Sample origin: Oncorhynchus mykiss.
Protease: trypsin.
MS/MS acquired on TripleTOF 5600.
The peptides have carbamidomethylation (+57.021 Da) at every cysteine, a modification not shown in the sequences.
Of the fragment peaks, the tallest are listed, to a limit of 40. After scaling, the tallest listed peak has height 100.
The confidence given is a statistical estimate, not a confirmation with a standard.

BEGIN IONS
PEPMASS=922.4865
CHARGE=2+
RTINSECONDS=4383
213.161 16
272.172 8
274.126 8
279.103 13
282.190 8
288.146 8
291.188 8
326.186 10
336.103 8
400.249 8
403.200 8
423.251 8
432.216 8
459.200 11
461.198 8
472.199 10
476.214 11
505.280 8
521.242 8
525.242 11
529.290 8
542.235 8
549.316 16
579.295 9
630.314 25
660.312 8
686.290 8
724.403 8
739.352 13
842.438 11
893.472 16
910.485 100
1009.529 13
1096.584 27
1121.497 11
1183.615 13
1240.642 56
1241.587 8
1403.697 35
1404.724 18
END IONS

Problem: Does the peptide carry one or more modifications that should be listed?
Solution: Modifications to report: none.

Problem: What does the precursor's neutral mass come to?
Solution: M = (m/z − 1.00728) × 2 = 1842.958 Da.

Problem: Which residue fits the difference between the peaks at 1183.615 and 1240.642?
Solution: Gap of 57.027 observed, consistent with residue mass 57.021 for glycine (G).

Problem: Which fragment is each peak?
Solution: 549.32 y4 | 910.49 y7 +PTY | 505.28 y8 2+ +V | 1096.58 y9 +S | 1183.62 y10 +S | 1240.64 y11 +G | 1403.70 y12 +Y | 213.16 b2 +LV | 476.21 int. PTYN

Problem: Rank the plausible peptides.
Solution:
1. LVLDYGSSVPTYNLFR (confidence 99%)